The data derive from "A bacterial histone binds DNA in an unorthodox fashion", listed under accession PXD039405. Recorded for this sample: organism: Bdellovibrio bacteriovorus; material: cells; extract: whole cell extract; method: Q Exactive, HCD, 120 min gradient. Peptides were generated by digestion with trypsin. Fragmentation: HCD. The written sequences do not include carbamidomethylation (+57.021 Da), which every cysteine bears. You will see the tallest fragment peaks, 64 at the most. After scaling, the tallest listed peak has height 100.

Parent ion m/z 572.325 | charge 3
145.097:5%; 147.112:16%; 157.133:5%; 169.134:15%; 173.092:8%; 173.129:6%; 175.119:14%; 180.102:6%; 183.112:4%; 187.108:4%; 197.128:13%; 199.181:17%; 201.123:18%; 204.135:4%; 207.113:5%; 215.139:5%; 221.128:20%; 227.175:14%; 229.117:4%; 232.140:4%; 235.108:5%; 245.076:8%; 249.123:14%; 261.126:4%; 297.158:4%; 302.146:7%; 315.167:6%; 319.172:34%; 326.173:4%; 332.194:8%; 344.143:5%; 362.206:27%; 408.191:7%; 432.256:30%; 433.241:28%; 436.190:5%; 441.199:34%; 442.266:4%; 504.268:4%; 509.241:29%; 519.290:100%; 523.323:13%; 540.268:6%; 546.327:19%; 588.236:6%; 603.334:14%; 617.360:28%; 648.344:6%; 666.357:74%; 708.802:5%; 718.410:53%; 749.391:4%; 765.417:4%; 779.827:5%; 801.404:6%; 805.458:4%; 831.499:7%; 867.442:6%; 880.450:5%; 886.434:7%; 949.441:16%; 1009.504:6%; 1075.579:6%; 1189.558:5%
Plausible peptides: {"ILNTVVDEITAITGQK": "99%"}
Mods: none
Monoisotopic mass: 1713.9513 Da
Intensity explained: 27%
Backbone bonds with an ion: 10 of 15
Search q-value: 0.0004
Source protein: Large ribosomal subunit protein uL5 (rplE, Q6MJ25)
Location: 49-64
Organism: Bdellovibrio bacteriovorus
Measured neutral mass: 1713.953 Da
Order not shown by the fragments: N3-T4, D7-E8, G14-Q15
Assigned peaks:
m/z 147.112: y1
m/z 332.194: y3
m/z 433.241: y4
m/z 546.327: y5
m/z 617.360: y6
m/z 718.410: y7
m/z 831.499: y8
m/z 1075.579: y10
m/z 227.175: b2
m/z 442.266: b4
m/z 315.167: y3-NH3
m/z 523.323: b5-H2O
m/z 867.442: b8-NH3
m/z 199.181: a2
m/z 344.143: int VDE